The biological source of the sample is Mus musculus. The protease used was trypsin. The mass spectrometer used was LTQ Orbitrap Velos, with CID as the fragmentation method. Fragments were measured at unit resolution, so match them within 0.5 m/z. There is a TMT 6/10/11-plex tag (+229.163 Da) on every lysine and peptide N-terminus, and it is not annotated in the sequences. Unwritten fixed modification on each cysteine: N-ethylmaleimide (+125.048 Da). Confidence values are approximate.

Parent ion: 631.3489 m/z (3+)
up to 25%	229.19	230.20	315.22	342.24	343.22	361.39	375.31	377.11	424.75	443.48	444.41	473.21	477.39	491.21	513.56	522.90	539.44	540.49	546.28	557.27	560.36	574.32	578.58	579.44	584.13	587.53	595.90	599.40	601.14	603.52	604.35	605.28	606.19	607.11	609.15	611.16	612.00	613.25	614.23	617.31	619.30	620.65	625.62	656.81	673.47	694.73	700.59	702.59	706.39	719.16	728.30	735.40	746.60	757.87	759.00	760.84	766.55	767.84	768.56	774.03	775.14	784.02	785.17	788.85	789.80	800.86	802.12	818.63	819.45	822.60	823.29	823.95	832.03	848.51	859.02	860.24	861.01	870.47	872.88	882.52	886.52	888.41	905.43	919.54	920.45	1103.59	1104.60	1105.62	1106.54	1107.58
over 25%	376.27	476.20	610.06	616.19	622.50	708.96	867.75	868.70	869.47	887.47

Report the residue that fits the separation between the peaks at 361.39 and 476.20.
Taking the difference yields 114.81, in agreement with aspartate (D), residue mass 115.03.

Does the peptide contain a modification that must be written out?
No, none to report.

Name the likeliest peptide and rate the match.
MDAGMIGNQVNRK (confidence 99%)

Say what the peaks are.
376.27	y(1)
522.90	y(7)++
579.44	y(8)++
673.47	y(10)++
708.96	y(11)++
766.55	y(12)++
361.39	b(1)
476.20	b(2)
604.35	b(4)
735.40	b(5)
848.51	b(6)
905.43	b(7)
574.32	b(9)++
759.00	b(12)++
887.47	b(7)-H2O
625.62	p-H2O+++
377.11	y(1) iso1
477.39	b(2) iso1
605.28	b(4) iso1
888.41	b(7)-H2O iso1

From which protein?
N-alpha-acetyltransferase 35, NatC auxiliary subunit (Naa35, Q6PHQ8), residues 70 to 82.

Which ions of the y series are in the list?
y1, y7, y8, y10, y11 and y12.

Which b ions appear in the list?
b1, b2, b4, b5, b6, b7, b9 and b12.